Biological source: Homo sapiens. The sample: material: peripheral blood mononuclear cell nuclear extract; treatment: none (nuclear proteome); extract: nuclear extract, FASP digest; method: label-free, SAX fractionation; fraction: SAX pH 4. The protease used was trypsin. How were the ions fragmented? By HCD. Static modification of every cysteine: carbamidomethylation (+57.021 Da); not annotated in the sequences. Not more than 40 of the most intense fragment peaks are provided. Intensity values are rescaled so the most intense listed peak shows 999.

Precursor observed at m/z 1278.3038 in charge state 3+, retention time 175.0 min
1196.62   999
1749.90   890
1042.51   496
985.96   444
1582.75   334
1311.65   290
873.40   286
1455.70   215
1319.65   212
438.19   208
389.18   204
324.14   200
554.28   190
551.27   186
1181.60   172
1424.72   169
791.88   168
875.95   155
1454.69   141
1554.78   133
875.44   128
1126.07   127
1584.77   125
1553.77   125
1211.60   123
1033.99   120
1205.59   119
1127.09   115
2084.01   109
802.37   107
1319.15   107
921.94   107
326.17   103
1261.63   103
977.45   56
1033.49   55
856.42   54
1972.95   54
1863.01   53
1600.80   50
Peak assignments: 324.14 = b2 | 326.17 = int PVE | 389.18 = int QPY | 438.19 = b3 | 551.27 = b4 | 554.28 = int PVEID | 791.88 = b14(2+) | 802.37 = y7 | 856.42 = b7 | 873.40 = y8 | 921.94 = b16(2+) | 977.45 = b17-17(2+) | 985.96 = b17(2+) | 1033.99 = b18-17(2+) | 1042.51 = b18(2+) | 1126.07 = y20(2+) | 1181.60 = y21-17(2+) | 1196.62 = y11 | 1211.60 = b11 | 1261.63 = b22(2+) | 1311.65 = y12 | 1319.15 = b23(2+) | 1319.65 = b23(2+) iso1 | 1424.72 = y13 | 1454.69 = b13 | 1455.70 = b13 iso1 | 1553.77 = y14 | 1554.78 = y14 iso1 | 1582.75 = b14 | 1584.77 = y29-17(2+) | 1749.90 = y16 | 2084.01 = b18
Peptide matches:
1. WHNLPAHQGAVQDQPYQLPVEIDPLIASNTGMHR [fairly high, 90%]
Modifications: none; Elemental formula: C170H258N50O50S; Source protein: Lipopolysaccharide-responsive and beige-like anchor protein (LRBA, P50851); Protein's organism: Homo sapiens; Order taken from the database: W1-H2, P5-H7, Q8-V11, Q12-D13, P15-Y16, P19-V20, P24-I26, S28-R34